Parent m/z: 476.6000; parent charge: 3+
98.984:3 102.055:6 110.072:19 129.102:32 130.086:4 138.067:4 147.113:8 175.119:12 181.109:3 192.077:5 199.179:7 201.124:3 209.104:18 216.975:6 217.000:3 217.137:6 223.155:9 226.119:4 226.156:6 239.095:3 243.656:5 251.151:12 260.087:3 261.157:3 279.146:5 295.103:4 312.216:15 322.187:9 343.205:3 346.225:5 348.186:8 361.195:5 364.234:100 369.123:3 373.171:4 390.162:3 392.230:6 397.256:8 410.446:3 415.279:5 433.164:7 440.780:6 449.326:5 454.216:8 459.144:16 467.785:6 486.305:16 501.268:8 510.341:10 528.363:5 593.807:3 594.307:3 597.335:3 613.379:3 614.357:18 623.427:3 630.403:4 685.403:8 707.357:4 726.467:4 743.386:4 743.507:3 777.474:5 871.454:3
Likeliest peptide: KLSGDLEAGAPKNK (99%)
Elemental formula: C61H106N18O21 | Calculated monoisotopic mass: 1426.7780 Da | Error: +0.1 ppm | Explained intensity: 24% | Bond coverage: 8 of 13 | Observed mass: 1426.778 Da
Peaks accounted for: 102.055 -> Imm-E | 129.102 -> y1-H2O | 130.086 -> y1-NH3 | 147.113 -> y1 | 243.656 -> y4^2 | 261.157 -> y2 | 343.205 -> y7^2 | 486.305 -> y4 | 501.268 -> b5 | 593.807 -> y12^2 | 594.307 -> y12^2 isotope | 614.357 -> b6 | 685.403 -> y7 | 743.386 -> b7 | 871.454 -> b9

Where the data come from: Organism(s): Mus musculus. The sample: strain: NRAS-mutated mouse melanoma cells; material: cultured melanoma cells; medium: HAM F-12 with 10% fetal bovine serum; extract: anti-ARAF immunoprecipitation, on-bead tryptic digest. Proteins were proteolysed with trypsin. Mass spectrometer: Q Exactive HF-X. Fragmentation method: HCD.